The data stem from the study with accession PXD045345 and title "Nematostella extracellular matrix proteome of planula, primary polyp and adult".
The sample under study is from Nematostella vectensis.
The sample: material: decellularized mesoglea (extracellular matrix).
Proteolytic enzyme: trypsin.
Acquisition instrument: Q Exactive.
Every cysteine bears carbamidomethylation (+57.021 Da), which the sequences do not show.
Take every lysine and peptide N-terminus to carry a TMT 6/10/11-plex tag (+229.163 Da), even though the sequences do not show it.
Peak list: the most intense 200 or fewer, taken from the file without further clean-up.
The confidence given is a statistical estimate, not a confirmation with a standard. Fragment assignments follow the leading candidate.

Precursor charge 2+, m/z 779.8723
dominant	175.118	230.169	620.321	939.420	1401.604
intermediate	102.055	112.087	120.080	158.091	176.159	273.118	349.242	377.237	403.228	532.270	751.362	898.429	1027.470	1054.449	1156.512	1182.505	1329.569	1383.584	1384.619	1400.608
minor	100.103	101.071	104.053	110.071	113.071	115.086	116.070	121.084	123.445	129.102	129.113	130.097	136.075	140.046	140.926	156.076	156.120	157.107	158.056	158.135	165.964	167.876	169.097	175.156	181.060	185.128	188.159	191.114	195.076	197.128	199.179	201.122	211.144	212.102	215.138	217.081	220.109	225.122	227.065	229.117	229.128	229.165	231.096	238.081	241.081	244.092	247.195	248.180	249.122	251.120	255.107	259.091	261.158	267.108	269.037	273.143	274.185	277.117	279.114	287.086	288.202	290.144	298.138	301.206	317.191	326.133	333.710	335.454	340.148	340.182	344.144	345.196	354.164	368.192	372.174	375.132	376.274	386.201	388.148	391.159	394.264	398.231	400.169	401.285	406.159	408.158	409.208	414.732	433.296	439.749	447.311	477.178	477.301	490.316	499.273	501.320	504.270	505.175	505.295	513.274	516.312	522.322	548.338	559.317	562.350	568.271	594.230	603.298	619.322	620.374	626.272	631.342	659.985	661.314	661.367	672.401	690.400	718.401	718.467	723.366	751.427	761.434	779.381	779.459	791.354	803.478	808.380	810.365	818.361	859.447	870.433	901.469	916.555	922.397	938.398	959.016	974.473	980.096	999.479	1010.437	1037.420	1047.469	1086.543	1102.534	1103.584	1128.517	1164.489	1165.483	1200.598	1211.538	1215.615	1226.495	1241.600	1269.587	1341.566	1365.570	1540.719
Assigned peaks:
immonium Q	101.071
immonium E	102.055
immonium M	104.053
immonium R-NH3	112.087
immonium F	120.080
immonium F isotope	121.084
immonium R	129.113
y1-H2O	157.107
y1-NH3	158.091
y1	175.118
int. LD-CO	201.122
int. LD	229.117
intact tag	230.169
int. EE-CO	231.096
int. EE-H2O	241.081
int. QD	244.092
int. FE-CO	249.122
int. MF-CO	251.120
int. EE	259.091
y2-NH3	273.118
int. FE	277.117
int. MF	279.114
y2	290.144
a1	349.242
int. EEL-H2O	354.164
int. EEL	372.174
int. QDM	375.132
b1	377.237
y3-NH3	386.201
int. FEE-H2O	388.148
y3	403.228
int. FEE	406.159
int. MFE	408.158
a2	477.301
b2	505.295
y4	532.270
b3-NH3	603.298
b3	620.321
y5	661.314
a4	723.366
b4	751.362
y6-NH3	791.354
y6	808.380
a5	870.433
b5	898.429
y7-NH3	922.397
y7	939.420
a6	999.479
b6-NH3	1010.437
b6	1027.470
y8-NH3	1037.420
y8	1054.449
a7	1128.517
b7	1156.512
y9-H2O	1164.489
y9-NH3	1165.483
y9	1182.505
a8	1241.600
b8	1269.587
b9	1384.619
Rank 1: FQDMFEELDR
Posterior probability: 99%
Modifications: only the fixed ones; Theoretical neutral mass: 1557.7336 Da; Share of listed intensity explained: 67%; Bonds covered: 9 of 9; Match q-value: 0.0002; Residues the ladder does not order: none